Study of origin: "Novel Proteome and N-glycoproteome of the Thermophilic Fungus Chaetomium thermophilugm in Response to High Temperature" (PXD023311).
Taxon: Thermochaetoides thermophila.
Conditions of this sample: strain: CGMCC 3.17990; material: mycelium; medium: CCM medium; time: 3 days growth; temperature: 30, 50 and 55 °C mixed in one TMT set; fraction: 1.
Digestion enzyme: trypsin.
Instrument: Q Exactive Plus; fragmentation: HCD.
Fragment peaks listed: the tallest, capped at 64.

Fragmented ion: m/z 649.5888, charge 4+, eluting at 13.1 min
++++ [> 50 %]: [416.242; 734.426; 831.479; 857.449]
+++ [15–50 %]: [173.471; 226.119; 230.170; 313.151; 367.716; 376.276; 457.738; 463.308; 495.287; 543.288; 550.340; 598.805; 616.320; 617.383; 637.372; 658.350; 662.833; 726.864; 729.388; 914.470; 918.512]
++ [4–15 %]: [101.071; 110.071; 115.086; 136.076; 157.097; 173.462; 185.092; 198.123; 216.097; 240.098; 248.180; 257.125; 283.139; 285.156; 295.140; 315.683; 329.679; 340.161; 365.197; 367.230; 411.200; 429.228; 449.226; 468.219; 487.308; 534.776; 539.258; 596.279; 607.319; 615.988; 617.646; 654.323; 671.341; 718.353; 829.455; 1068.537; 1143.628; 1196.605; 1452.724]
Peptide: (+229.16)-HQYAQGPGQQQPQSPPSSSK(+229.16)
Confidence: confident, 99%
Formula: C106[13C]8H177N31[15N]2O36
Error: +0.7 ppm
Matched intensity: 82%
Bonds covered: 17 of 19
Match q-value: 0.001
Protein: DDHD domain-containing protein (CTHT_0002920, G0RZG9)
Location: 927-946
Observed mass: 2594.326 Da
Residues whose order the peaks leave open: P7-G8, P12-Q13
Peak assignments: 101.07 Imm-Q; 110.07 Imm-H; 136.08 Imm-Y; 157.10 int. SP-CO; 185.09 int. SP; 198.12 int. QP-CO; 216.10 int. QS; 226.12 int. QP; 230.17 cleaved tag; 257.13 int. QQ; 283.14 int. QGP; 295.14 int. PQS-H2O; 313.15 int. PQS; 329.68 b3++; 340.16 int. QGPG; 365.20 b4++; 367.23 b1; 367.72 y5++; 376.28 y1; 411.20 int. PGQQ; 416.24 y6++; 429.23 b5++; 449.23 b6-NH3++; 457.74 b6++; 463.31 y2; 495.29 b2; 534.78 b8++; 539.26 int. PGQQQ; 550.34 y3; 598.81 b9++; 637.37 y4; 654.32 b10-NH3++; 658.35 b3; 662.83 b10++; 718.35 b11-NH3++; 726.86 b11++; 729.39 b4; 734.43 y5; 829.46 a5; 831.48 y6; 857.45 b5; 914.47 b6; 918.51 y7; 1068.54 b8; 1143.63 y9; 1196.61 b9; 1452.72 b11